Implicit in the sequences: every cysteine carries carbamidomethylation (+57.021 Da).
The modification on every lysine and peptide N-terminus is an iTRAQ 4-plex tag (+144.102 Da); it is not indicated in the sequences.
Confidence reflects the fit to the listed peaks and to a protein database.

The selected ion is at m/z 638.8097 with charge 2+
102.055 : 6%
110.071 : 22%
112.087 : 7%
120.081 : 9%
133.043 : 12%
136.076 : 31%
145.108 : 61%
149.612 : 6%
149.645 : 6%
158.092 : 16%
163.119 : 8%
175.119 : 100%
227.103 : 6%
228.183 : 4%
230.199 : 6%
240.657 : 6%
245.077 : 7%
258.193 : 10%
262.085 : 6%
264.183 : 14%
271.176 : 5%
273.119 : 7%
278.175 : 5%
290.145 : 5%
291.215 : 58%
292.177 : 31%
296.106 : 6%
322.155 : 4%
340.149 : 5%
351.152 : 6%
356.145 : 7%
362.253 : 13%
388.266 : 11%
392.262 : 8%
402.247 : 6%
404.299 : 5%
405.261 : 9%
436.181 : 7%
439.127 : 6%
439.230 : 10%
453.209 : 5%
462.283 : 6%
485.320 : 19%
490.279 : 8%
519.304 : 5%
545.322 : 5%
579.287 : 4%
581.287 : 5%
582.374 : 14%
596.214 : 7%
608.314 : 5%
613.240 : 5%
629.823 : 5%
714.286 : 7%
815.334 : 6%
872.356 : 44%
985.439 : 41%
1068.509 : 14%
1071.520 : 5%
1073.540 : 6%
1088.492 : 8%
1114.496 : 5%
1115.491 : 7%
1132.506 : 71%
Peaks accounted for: 175.119 is y1 +R, 290.145 is y2 +D, 453.209 is y3 +Y, 613.240 is y4 +C, 714.286 is y5 +T, 815.334 is y6 +T, 872.356 is y7 +G, 985.439 is y8 +L, 292.177 is b1 +F, 405.261 is b2 +L, 462.283 is b3 +G, 158.092 is y1-NH3, 273.119 is y2-NH3, 436.181 is y3-NH3, 596.214 is y4-NH3, 545.322 is b4-H2O, 264.183 is a1, 262.085 is internal TC, 439.127 is internal CYD, 112.087 is immonium R-NH3, 120.081 is immonium F, 133.043 is immonium C(cam), 136.076 is immonium Y, 145.108 is intact tag
Leading candidate: FLGTTCYDR [99%]
PTMs: only the fixed ones; Molecular formula: C53[13C]3H85N14[15N]O17S; Theoretical neutral mass: 1275.6040 Da; Bonds covered: 8 of 8; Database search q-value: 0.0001; Neutral mass: 1275.605 Da; Order not shown by the fragments: none

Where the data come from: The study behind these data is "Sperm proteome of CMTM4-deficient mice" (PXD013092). organism=Mus musculus. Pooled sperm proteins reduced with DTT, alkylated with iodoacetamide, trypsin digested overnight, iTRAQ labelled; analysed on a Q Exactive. Sample conditions: material: sperm; itraq mix: Cmtm4 knockout and wild type. Enzymatic digestion was performed using trypsin. The measurements were made on Q Exactive.